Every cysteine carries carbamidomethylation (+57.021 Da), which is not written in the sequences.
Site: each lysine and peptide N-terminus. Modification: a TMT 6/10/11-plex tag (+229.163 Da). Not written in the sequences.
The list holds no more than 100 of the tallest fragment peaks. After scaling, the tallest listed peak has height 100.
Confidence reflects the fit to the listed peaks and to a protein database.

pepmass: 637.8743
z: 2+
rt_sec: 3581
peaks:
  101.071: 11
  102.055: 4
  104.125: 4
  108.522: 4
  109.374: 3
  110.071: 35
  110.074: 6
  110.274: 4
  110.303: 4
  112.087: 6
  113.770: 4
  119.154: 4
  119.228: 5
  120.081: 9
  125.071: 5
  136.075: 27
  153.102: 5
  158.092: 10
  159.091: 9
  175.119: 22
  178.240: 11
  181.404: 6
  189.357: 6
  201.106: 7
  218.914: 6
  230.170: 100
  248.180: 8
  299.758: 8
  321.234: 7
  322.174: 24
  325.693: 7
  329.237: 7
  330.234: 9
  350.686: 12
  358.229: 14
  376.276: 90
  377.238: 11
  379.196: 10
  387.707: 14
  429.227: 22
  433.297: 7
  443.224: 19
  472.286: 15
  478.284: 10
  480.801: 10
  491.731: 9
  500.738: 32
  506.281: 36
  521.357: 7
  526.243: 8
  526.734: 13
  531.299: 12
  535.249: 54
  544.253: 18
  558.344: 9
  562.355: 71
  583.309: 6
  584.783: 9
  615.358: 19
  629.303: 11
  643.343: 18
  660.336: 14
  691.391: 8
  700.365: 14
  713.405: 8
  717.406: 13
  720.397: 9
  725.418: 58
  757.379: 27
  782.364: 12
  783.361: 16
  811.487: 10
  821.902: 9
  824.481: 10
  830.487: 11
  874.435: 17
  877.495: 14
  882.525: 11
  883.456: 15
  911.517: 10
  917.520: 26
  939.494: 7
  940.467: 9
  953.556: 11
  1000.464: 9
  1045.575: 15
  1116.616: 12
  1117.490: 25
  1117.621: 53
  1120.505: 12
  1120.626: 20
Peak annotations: 175.119 is y1 +R, 717.406 is y7, 830.487 is y8 +I, 917.520 is y9 +S, 358.229 is b1 +Q, 558.344 is b3 +SI, 811.487 is b6 +GPV, 882.525 is b7 +A, 953.556 is b8 +A, 158.092 is y1-NH3, 330.234 is a1, 101.071 is imm. Q, 112.087 is imm. R-NH3, 120.081 is imm. F, 230.170 is intact tag
Possible identities:
1. QSIGPVAAFR (90%)
Chemical formula: C55[13C]4H96N15[15N]O15 | Theoretical neutral mass: 1273.7346 Da | Precursor mass error: -0.4 ppm | Matched intensity: 19% | Protein match: Acyl-CoA synthetase short-chain family member 3, mitochondrial (ACSS3, A0ABI7XHX6) | Protein positions: 722-731 | Order not fixed by the main ion series: G4-V6

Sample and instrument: The biological material was derived from Felis catus. Digest: trypsin. Which instrument? Orbitrap Fusion Lumos.